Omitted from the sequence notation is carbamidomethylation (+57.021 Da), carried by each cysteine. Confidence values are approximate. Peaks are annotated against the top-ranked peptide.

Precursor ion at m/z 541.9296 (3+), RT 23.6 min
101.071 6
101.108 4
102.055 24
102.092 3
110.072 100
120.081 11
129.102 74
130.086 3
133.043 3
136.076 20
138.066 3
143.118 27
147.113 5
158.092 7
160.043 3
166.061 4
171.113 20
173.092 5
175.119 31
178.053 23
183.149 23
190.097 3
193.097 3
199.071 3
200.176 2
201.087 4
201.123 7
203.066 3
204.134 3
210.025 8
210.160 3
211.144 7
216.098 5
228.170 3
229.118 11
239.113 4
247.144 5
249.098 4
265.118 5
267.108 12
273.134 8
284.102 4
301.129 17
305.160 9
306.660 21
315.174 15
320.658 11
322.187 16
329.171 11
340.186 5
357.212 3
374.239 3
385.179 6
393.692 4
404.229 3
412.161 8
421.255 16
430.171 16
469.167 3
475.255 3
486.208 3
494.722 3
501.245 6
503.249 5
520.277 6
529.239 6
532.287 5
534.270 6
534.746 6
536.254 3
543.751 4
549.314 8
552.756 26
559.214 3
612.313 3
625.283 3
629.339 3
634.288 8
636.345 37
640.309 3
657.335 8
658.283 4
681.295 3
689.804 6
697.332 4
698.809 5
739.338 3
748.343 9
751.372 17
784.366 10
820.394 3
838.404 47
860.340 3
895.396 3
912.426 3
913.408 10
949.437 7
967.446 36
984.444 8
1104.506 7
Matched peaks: 101.071 Imm-Q | 101.108 a1 | 102.055 Imm-E | 110.072 Imm-H | 120.081 Imm-F | 136.076 Imm-Y | 158.092 y1-NH3 | 175.119 y1 | 200.176 a2 | 201.123 int. VE-CO | 203.066 int. SD | 210.160 b2-H2O | 211.144 b2-NH3 | 216.098 int. SQ | 228.170 b2 | 229.118 int. VE | 239.113 int. HE-CO | 247.144 int. VF | 249.098 int. HE-H2O | 267.108 int. HE | 273.134 int. YH-CO | 301.129 int. YH | 305.160 y2-NH3 | 320.658 b5-NH3^2+ | 322.187 y2 | 329.171 b5^2+ | 340.186 b3-NH3 | 357.212 b3 | 385.179 b6-NH3^2+ | 393.692 b6^2+ | 404.229 y3-NH3 | 412.161 int. EYH-H2O | 421.255 y3 | 430.171 int. EYH | 469.167 int. HESD | 486.208 b8-NH3^2+ | 494.722 b8^2+ | 503.249 b4-NH3 | 520.277 b4 | 529.239 int. VEYH | 532.287 y4-NH3 | 536.254 p-NH3^3+ | 543.751 y9-H2O^2+ | 549.314 y4 | 552.756 y9^2+ | 559.214 int. EYHE | 625.283 y10-H2O^2+ | 629.339 a5 | 634.288 y10^2+ | 636.345 y5 | 640.309 b5-NH3 | 657.335 b5 | 689.804 y11-H2O^2+ | 698.809 y11^2+ | 739.338 y12-H2O^2+ | 748.343 y12^2+ | 751.372 y6 | 820.394 y7-H2O | 838.404 y7 | 949.437 y8-H2O | 967.446 y8 | 1104.506 y9
Proposed peptides:
1. KVEYHESDSQVFR (confidence 99%)
Intensity explained: 67%; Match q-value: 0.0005

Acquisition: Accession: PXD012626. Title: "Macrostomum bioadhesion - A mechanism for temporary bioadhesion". The sample comes from Macrostomum lignano. Experimental condition: strain: DV1; material: adhesive footprints. Cleavage enzyme: trypsin. Which instrument and fragmentation? Q Exactive and HCD.